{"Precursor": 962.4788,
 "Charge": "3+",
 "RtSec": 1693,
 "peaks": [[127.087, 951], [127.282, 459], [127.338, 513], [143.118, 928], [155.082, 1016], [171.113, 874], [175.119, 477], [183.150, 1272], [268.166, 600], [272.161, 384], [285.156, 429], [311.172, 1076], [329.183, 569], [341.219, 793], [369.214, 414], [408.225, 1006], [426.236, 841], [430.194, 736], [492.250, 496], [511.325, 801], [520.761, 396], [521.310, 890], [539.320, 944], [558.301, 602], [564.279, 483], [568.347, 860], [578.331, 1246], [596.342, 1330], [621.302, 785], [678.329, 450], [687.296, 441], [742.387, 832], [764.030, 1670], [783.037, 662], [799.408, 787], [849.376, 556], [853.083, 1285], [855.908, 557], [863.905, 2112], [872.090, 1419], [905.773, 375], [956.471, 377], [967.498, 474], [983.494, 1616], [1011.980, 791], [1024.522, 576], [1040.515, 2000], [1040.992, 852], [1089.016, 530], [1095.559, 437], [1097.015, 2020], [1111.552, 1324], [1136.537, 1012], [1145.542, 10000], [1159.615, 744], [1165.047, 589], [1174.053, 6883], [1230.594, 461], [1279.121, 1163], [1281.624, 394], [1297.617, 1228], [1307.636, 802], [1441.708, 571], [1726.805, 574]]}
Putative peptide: GLTGPIGPP[Oxidation]GP[Oxidation]AGAP[Oxidation]GDKGEAGPSGP[Oxidation]AGPTGAR
Chance of being right: 0.40
Measured neutral mass: 2884.415 Da
Peak identities:
y1	175.119
y6	558.301
y8	742.387
y9	799.408
y11	983.494
y11^2+	492.250
y12	1040.515
y12^2+	520.761
y13	1111.552
y15	1297.617
y19^2+	855.908
y23^2+	1011.980
y25^2+	1097.015
y26^2+	1145.542
y27^2+	1174.053
y28^2+	1230.594
y29^2+	1279.121
y30^2+	1307.636
y30^3+	872.090
y31^3+	905.773
b2	171.113
b3	272.161
b4	329.183
b5	426.236
b6	539.320
b7	596.342
y26-H2O^2+	1136.537
y27-H2O^2+	1165.047
b4-H2O	311.172
b5-H2O	408.225
b6-H2O	521.310
b7-H2O	578.331
a2	143.118
a6	511.325
a7	568.347
precursor-H2O^3+	956.471
int. GP-CO	127.087
int. GP	155.082
int. GPI	268.166
int. LTGP	369.214
int. DKGE	430.194

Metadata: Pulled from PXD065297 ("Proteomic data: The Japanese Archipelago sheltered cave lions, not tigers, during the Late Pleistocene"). Conditions of this sample: organism: Panthera leo; material: bone; setting: modern museum specimen; extract: ammonium bicarbonate extraction, trypsin digestion. Peptides were generated by digestion with trypsin. Fragment spectra were generated by HCD and measured on Orbitrap Exploris 480.